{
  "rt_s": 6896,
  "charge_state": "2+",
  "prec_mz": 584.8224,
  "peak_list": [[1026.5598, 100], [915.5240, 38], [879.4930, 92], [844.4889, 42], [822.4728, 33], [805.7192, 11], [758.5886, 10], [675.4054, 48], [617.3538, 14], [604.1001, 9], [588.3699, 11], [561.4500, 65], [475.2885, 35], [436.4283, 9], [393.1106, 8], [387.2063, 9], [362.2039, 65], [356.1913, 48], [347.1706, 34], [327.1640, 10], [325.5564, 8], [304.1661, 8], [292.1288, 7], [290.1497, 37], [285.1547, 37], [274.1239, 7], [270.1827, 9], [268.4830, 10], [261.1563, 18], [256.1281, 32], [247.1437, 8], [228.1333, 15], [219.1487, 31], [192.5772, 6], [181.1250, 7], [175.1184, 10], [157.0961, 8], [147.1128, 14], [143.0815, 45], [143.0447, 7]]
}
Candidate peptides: {"[+43.0058]-VFGFSLITNK": "99%"}
Cleavages seen: 9 of 9; From protein: Purine nucleoside phosphorylase (PNP, P00491); Residues: 235-244
Peak identities: 1026.5598: y9; 879.4930: y8; 362.2039: y3; 675.4054: y6; 143.0815: b1; 290.1497: b2; 475.2885: y4; 347.1706: b3; 822.4728: y7; 261.1563: y2; 147.1128: y1; 588.3699: y5; 292.1288: int GFS

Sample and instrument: Organism of origin: Homo sapiens. Conditions of this sample: strain: NB4; material: cells; medium: RPMI-1640; method: label-free nanoLC-MS/MS, Q Exactive, Top10 HCD. Enzyme used for proteolysis: trypsin. Ion dissociation was performed by HCD.